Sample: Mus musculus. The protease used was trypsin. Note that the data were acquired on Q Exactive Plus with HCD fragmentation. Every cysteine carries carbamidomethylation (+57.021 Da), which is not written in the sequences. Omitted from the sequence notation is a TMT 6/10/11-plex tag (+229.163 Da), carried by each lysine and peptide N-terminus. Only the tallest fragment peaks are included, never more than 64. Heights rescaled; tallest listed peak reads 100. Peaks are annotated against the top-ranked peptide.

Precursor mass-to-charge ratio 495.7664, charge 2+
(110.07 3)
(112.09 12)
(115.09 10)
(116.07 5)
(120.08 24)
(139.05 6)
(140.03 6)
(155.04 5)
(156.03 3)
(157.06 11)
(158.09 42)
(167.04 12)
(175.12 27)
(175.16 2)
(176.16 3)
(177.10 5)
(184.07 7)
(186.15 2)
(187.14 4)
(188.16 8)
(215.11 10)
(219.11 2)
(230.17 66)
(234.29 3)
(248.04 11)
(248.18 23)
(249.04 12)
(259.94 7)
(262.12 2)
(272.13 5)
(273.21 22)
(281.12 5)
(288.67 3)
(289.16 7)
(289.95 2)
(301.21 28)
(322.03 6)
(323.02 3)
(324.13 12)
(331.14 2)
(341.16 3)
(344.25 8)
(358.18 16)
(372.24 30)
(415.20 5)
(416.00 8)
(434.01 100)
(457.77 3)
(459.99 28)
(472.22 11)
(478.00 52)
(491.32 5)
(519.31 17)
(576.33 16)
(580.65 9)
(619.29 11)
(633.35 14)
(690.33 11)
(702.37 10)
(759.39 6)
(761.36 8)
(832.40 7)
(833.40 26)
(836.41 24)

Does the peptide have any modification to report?
Yes, list dehydration on S6.

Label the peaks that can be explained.
immonium R-17: 112.09
immonium F: 120.08
y(1)-17: 158.09
y(1): 175.12
internal-GGS[Dehydrated]: 184.07
y(2)-17: 215.11
tag ion: 230.17
internal-FGG: 262.12
y(3)-17: 272.13
a(1): 273.21
y(3): 289.16
b(1): 301.21
internal-FGGS[Dehydrated]: 331.14
y(4)-17: 341.16
a(2): 344.25
y(4): 358.18
b(2): 372.24
y(5): 415.20
y(6): 472.22
a(3): 491.32
b(3): 519.31
b(4): 576.33
y(7): 619.29
b(5): 633.35
y(8): 690.33
b(6): 702.37
b(7): 759.39

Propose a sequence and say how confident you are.
AAFGGS[Dehydrated]GGR
P(correct): 90%